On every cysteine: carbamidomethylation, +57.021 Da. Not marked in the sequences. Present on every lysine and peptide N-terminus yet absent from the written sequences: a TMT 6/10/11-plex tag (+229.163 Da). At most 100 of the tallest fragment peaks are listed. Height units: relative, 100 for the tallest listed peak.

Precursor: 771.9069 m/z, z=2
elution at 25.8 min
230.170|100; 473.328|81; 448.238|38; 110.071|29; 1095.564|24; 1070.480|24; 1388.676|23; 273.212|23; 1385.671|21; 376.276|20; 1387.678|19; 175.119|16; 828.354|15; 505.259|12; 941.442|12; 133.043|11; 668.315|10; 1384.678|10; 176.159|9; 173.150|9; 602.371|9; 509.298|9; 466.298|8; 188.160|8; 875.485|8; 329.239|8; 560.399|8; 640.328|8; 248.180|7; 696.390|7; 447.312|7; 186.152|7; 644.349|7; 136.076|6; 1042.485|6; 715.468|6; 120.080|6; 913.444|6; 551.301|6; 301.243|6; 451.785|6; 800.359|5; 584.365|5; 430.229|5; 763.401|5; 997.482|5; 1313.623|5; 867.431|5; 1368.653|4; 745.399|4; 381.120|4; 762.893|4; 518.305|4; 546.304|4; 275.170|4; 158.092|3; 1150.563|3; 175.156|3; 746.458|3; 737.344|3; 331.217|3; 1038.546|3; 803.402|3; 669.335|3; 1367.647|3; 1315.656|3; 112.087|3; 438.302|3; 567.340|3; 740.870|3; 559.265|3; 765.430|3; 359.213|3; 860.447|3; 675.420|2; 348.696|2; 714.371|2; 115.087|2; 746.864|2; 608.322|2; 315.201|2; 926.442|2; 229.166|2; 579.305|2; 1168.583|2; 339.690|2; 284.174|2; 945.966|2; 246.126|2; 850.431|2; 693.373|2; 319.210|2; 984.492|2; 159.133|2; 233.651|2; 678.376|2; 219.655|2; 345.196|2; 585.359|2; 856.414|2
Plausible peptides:
#1 W[+31.9898]GYCLEPK, probability 90%
PTMs: dioxidation on W1 | Theoretical neutral mass: 1541.7954 Da | Precursor error: +2.5 ppm | Intensity explained: 49% | Bond coverage: 7 of 7 | Protein match: Coagulation factor XII (F12, P00748) | Organism: Homo sapiens | Neutral mass: 1541.799 Da
Peak annotations:
230.17 → tag ion
473.33 → y2+
448.24 → b1+
1095.56 → y7+
1070.48 → b6+
376.28 → y1+
828.35 → b4+
505.26 → b2+
941.44 → b5+
133.04 → C(cam) immonium
602.37 → y3+
875.49 → y5+
640.33 → a3+
136.08 → Y immonium
1042.49 → a6+
913.44 → a5+
800.36 → a4+
584.37 → y3-H2O+
763.40 → precursor-H2O++ isotope
381.12 → internal GYC
762.89 → precursor-H2O++
1038.55 → y6+

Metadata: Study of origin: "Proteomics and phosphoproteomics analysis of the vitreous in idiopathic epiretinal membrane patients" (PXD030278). In terms of species, the sample is from Homo sapiens. Proteolysis: trypsin. Fragmentation was carried out by HCD, with Orbitrap Exploris 480 as the instrument.